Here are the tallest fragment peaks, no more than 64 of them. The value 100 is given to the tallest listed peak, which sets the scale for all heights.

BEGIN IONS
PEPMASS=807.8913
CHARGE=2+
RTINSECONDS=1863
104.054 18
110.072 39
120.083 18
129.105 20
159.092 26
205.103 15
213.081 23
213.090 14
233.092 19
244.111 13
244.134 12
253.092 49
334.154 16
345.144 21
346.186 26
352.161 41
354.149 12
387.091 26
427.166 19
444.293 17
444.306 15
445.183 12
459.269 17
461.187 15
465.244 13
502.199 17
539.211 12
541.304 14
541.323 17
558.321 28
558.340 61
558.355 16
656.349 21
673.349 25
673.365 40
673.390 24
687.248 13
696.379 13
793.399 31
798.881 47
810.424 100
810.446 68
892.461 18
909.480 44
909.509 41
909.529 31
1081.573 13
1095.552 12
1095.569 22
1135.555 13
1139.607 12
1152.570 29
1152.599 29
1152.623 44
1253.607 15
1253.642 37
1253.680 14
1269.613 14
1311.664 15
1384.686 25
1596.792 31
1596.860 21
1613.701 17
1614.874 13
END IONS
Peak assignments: 104.054 Imm-M | 110.072 Imm-H | 159.092 Imm-W | 205.103 int. TM-28 | 213.090 b2-18 | 233.092 int. TM | 244.111 int. GW | 253.092 int. HD | 346.186 y3 | 352.161 int. VHD | 445.183 b4-18 | 459.269 y4 | 465.244 int. HDVL | 502.199 b5-18 | 541.304 y5-17 | 558.340 y5 | 656.349 y6-17 | 673.365 y6 | 793.399 y7-17 | 798.881 p-18^2 | 810.424 y7 | 892.461 y8-17 | 909.480 y8 | 1095.569 y9 | 1135.555 y10-17 | 1152.599 y10 | 1253.642 y11 | 1269.613 b11 | 1384.686 y12
Leading candidate: ETMTGWVHDVLGRN
Certainty: high, 99%
Modifications: none
Error: +3.7 ppm
Matched intensity: 53%
Backbone bonds with an ion: 10 of 13
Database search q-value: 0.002
Protein match: Dipeptidyl peptidase 1 (CTSC, P53634)
Residues: 120-133
Residues whose order the peaks leave open: E1-T2, G12-N14

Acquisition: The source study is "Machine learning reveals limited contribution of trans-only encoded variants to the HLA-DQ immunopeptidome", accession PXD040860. Material from Homo sapiens was analysed. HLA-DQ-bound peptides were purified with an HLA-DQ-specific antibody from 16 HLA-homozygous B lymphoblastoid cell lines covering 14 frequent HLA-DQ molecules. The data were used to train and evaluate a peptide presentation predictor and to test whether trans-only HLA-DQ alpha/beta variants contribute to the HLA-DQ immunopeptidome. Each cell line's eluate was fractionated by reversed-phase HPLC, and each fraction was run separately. No digest: the peptides were measured without adding a protease. Note that the instrument was TripleTOF 5600.